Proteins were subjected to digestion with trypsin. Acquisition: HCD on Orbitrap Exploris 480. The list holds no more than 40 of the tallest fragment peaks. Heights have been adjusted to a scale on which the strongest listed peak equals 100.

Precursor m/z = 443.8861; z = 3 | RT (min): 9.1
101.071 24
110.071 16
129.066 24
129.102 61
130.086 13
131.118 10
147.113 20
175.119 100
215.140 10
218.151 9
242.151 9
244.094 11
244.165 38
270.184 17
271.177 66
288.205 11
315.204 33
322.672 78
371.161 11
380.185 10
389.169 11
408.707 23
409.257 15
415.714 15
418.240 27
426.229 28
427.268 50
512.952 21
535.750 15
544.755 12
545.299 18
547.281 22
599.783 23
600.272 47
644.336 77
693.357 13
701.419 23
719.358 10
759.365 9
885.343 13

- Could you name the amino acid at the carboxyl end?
  K = lysine.

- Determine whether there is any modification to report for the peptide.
  None to report.

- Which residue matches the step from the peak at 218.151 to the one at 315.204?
  The peaks are 97.053 apart, matching proline (P) with residue mass 97.053.

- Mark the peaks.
  y1+ +K	147.113
y2+ +A	218.151
y3+ +P	315.204
y6+ +SYQ	693.357
y7++ +H	415.714
y9++ +EE	544.755
b2+ +LQ	242.151
y1-H2O+	129.102
y1-NH3+	130.086
y9-H2O++	535.750
y10-H2O++	599.783
y10-NH3++	600.272
immonium Q	101.071
immonium H	110.071

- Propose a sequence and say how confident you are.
  LQEEHSYQPAK [secure]

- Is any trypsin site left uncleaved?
  The peptide contains none.

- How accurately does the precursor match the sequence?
  Calculated m/z: 443.8860; error: +0.3 ppm.